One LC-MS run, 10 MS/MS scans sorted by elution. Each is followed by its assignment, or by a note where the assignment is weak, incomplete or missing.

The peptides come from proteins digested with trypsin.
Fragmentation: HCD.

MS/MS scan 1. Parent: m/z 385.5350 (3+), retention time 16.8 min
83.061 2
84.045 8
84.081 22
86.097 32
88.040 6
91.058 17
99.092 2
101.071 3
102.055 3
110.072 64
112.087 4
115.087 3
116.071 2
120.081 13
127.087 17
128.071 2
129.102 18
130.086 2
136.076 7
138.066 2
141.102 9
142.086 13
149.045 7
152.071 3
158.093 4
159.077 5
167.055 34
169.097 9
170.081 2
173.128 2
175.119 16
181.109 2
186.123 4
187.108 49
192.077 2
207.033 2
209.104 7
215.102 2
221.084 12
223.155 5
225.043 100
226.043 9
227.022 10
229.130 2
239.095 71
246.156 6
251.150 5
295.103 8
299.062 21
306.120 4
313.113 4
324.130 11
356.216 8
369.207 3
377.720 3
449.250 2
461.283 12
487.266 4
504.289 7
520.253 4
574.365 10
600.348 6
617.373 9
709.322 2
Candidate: DVDAHLSK[Carbamyl]AR
Confidence: 75%
Other contenders: n/a
Assigned peaks:
m/z 86.097: immonium L/I
m/z 88.040: a1
m/z 110.072: immonium H
m/z 112.087: immonium R-NH3
m/z 158.093: y1-NH3
m/z 175.119: y1
m/z 187.108: a2
m/z 215.102: b2
m/z 229.130: y2-NH3
m/z 246.156: y2
m/z 324.130: internal DAH
m/z 369.207: y6-NH3^2
m/z 377.720: y6^2
m/z 487.266: y4-NH3
m/z 504.289: y4
m/z 600.348: y5-NH3
m/z 617.373: y5

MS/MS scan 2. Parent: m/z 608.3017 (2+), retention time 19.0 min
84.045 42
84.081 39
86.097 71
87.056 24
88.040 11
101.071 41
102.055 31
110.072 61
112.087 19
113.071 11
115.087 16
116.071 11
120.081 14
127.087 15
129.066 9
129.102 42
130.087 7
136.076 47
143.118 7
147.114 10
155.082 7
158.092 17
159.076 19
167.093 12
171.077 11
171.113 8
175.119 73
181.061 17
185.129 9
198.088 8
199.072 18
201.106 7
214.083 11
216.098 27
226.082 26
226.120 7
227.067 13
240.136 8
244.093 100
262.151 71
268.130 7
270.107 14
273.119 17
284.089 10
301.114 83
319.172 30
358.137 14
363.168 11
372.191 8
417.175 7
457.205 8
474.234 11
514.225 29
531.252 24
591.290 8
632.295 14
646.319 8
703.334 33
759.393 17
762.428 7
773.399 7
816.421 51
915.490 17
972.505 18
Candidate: NEGVLATPD[Carbamidomethyl]SR
Confidence: 75%
Other contenders: n/a
Assigned peaks:
m/z 84.045: immonium E-H2O
m/z 86.097: immonium L/I
m/z 87.056: a1
m/z 102.055: immonium E
m/z 112.087: immonium R-NH3
m/z 158.092: y1-NH3
m/z 175.119: y1
m/z 185.129: internal LA
m/z 216.098: a2
m/z 226.082: b2-H2O
m/z 227.067: b2-NH3
m/z 244.093: b2
m/z 262.151: y2
m/z 270.107: internal PD[Carbamidomethyl]
m/z 273.119: a3
m/z 284.089: b3-NH3
m/z 301.114: b3
m/z 417.175: y3-NH3
m/z 514.225: y4-NH3
m/z 531.252: y4
m/z 632.295: y5
m/z 703.334: y6
m/z 816.421: y7
m/z 915.490: y8
m/z 972.505: y9

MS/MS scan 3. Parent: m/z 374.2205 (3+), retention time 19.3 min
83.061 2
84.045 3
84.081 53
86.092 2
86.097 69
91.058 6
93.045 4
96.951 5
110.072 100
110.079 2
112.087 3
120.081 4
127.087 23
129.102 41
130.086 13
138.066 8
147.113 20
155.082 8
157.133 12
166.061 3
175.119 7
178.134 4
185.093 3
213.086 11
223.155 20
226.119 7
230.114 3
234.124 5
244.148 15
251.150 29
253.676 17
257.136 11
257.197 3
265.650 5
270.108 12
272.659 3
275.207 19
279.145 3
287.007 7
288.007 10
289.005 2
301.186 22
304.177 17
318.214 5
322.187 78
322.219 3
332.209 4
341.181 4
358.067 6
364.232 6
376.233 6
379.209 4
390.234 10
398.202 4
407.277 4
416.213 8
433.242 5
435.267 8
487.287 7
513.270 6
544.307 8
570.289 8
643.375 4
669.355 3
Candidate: unidentified

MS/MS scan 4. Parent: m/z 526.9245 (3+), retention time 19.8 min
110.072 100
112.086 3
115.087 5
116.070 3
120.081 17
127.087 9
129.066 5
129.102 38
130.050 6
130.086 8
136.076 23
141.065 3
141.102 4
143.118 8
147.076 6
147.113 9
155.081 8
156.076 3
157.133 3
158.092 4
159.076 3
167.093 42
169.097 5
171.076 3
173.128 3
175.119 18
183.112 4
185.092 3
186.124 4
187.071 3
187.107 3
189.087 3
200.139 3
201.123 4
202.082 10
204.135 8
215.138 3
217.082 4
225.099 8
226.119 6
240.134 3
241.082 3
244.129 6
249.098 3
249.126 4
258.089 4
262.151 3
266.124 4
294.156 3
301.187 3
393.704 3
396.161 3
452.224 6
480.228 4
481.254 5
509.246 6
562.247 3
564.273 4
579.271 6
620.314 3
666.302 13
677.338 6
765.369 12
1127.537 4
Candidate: HSNIPAH[Carbamidomethyl]VSPC[Carbamidomethyl]FR
Confidence: 90%
Other contenders: n/a
Assigned peaks:
m/z 110.072: immonium H
m/z 112.086: immonium R-NH3
m/z 120.081: immonium F
m/z 158.092: y1-NH3
m/z 175.119: y1
m/z 225.099: b2
m/z 452.224: b4
m/z 480.228: y7^2
m/z 562.247: y4-NH3
m/z 564.273: y9^2
m/z 579.271: y4
m/z 620.314: b6
m/z 666.302: y5
m/z 765.369: y6
m/z 1127.537: y9

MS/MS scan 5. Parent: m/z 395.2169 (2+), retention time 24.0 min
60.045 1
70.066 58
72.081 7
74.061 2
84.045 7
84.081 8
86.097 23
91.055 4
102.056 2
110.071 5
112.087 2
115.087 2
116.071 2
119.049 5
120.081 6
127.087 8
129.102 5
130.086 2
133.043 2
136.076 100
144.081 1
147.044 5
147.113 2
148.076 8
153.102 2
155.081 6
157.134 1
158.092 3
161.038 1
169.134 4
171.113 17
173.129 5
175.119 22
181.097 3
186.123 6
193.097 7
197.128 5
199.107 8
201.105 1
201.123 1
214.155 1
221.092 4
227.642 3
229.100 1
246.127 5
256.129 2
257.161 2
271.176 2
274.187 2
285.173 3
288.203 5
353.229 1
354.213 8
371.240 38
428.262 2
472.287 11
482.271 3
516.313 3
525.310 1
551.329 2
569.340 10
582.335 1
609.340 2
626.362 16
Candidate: YGPTPVR
Confidence: 99%
Other contenders: n/a
Assigned peaks:
m/z 70.066: immonium P
m/z 72.081: immonium V
m/z 74.061: immonium T
m/z 112.087: immonium R-NH3
m/z 127.087: internal GP-CO
m/z 136.076: immonium Y
m/z 155.081: internal GP
m/z 158.092: y1-NH3
m/z 169.134: internal PV-CO
m/z 171.113: internal PT-CO
m/z 175.119: y1
m/z 181.097: internal PT-H2O
m/z 193.097: a2
m/z 197.128: internal PV
m/z 199.107: internal PT
m/z 221.092: b2
m/z 227.642: y4-H2O^2
m/z 256.129: internal GPT
m/z 257.161: y2-NH3
m/z 274.187: y2
m/z 285.173: y5^2
m/z 353.229: y3-H2O
m/z 354.213: y3-NH3
m/z 371.240: y3
m/z 472.287: y4
m/z 551.329: y5-H2O
m/z 569.340: y5
m/z 609.340: y6-NH3
m/z 626.362: y6

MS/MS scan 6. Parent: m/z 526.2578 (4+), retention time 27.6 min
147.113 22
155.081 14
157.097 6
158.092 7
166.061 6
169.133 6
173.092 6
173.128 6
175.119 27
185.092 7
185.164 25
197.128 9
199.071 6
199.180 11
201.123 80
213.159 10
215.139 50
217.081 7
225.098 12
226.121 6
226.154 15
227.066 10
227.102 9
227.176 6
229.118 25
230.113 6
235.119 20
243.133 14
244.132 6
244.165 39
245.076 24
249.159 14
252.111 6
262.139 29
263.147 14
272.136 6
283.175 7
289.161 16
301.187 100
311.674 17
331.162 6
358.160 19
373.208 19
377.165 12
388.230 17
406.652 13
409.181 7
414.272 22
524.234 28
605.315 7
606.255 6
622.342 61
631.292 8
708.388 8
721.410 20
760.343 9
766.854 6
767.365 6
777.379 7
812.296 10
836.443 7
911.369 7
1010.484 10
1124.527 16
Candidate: LEDIVPSSHNC[Propionamide]DVPHVNR
Confidence: 90%
Other contenders: n/a
Assigned peaks:
m/z 158.092: y1-NH3
m/z 175.119: y1
m/z 215.139: a2
m/z 243.133: b2
m/z 263.147: y4^2
m/z 272.136: y2-NH3
m/z 289.161: y2
m/z 311.674: y5^2
m/z 358.160: b3
m/z 388.230: y3
m/z 409.181: internal PSSH
m/z 605.315: y5-NH3
m/z 622.342: y5
m/z 631.292: y10^2
m/z 721.410: y6
m/z 766.854: y13^2
m/z 836.443: y7
m/z 1010.484: y8
m/z 1124.527: y9

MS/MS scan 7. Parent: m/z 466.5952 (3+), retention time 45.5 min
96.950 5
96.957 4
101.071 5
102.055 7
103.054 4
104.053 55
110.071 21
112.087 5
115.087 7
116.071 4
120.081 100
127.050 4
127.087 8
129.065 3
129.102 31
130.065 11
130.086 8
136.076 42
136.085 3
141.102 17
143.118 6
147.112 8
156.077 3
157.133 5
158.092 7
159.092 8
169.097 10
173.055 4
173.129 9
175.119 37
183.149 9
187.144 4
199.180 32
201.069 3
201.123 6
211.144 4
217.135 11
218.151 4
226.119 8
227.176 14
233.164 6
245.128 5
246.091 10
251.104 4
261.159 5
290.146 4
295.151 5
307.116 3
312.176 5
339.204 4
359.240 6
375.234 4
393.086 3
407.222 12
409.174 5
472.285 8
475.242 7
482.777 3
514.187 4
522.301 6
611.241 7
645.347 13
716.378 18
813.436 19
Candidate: GAMIVLPAGIYHR
Confidence: 70%
Other contenders: GGMIILPAGIYHR, probability 15%
Assigned peaks (first sequence):
m/z 101.071: a2
m/z 104.053: immonium M
m/z 110.071: immonium H
m/z 112.087: immonium R-NH3
m/z 129.065: b2
m/z 136.076: immonium Y
m/z 158.092: y1-NH3
m/z 175.119: y1
m/z 226.119: internal PAG
m/z 295.151: y2-NH3
m/z 312.176: y2
m/z 339.204: internal LPAG
m/z 407.222: y7^2
m/z 475.242: y3
m/z 645.347: y5
m/z 716.378: y6
m/z 813.436: y7

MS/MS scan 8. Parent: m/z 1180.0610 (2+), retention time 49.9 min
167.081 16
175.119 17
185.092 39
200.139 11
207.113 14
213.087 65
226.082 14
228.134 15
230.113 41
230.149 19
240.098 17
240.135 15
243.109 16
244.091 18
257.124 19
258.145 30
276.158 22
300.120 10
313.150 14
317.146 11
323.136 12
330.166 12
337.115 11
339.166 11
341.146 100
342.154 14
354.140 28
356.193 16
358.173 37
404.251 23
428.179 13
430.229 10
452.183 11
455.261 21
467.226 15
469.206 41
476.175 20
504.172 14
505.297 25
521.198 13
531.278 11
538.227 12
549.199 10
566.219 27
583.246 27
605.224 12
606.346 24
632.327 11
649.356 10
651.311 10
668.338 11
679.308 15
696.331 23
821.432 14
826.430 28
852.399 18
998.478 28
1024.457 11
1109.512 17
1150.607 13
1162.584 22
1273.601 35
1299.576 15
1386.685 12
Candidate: unidentified

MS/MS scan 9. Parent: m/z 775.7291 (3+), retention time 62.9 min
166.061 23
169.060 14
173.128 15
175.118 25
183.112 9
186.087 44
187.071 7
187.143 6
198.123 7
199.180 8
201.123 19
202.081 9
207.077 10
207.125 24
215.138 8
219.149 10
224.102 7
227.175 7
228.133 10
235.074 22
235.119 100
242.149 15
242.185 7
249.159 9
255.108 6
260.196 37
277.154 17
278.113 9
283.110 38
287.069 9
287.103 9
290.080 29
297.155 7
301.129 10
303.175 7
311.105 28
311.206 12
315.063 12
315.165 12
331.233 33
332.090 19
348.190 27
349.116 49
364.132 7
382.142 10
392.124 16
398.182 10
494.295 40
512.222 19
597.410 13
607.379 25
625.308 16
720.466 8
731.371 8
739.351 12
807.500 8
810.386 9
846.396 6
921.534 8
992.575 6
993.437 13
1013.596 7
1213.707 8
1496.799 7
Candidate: N[Deamidated]TMFVPHYNLNANSIIYALK picked at isotope +1
Confidence: 55%
Other contenders: NTMFVPHYN[Deamidated]LNANSIIYALK picked at isotope +1, probability 20%; NTMFVPHYNLN[Deamidated]ANSIIYALK picked at isotope +1, probability 15%
Assigned peaks (first sequence):
m/z 242.185: y2-H2O
m/z 260.196: y2
m/z 331.233: y3
m/z 494.295: y4
m/z 607.379: y5
m/z 720.466: y6
m/z 807.500: y7
m/z 921.534: y8
m/z 992.575: y9
m/z 1496.799: y13

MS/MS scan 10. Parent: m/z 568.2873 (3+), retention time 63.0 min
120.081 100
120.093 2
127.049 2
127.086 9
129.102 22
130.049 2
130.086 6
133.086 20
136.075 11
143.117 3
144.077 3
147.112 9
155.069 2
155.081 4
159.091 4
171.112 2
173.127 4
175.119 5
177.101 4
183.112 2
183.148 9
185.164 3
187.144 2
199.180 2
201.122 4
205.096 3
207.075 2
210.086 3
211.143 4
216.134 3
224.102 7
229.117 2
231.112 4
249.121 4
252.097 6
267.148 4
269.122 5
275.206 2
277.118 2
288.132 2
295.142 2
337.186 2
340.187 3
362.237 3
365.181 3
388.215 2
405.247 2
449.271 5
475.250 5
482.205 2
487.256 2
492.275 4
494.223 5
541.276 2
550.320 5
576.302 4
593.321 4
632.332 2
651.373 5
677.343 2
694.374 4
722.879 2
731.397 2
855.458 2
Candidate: not identified